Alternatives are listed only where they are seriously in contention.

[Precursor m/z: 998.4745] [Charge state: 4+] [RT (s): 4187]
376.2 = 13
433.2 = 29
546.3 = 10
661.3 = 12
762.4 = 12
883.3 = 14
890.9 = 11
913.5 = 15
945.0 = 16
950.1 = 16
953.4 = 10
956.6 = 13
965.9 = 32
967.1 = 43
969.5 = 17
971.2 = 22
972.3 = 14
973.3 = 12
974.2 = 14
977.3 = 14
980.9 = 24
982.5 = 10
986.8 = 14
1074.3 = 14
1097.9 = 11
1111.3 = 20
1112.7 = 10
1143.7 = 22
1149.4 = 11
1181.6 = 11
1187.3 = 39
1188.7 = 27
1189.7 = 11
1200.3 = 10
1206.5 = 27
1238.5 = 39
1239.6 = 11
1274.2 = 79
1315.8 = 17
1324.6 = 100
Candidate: (tmt)-GADHTATPAADGEDEEM(ox)MATEVATPATAELTDLGK(tmt), medium, 70%; (tmt)-GADHTATPAADGEDEEMM(ox)ATEVATPATAELTDLGK(tmt), very low, 20%
The site of the modification is ambiguous.
Observed mass: 3989.869 Da
Annotated peaks for the leading candidate: 376.2 is y1; 433.2 is y2; 546.3 is y3; 661.3 is y4; 762.4 is y5; 883.3 is b7; 950.1 is y17-H2O++; 1097.9 is y19++; 1188.7 is b21++; 1238.5 is b22++

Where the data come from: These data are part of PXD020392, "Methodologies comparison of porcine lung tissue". In terms of species, the sample is from Sus scrofa domesticus. Sample conditions: material: lung tissue; tmt mix: control and hydrogen sulfide inhalation lung samples; fraction: fraction 4. Digestion protease: trypsin. Fragmentation: CID; instrument: Orbitrap Fusion Lumos. Fragment tolerance: 0.5 m/z.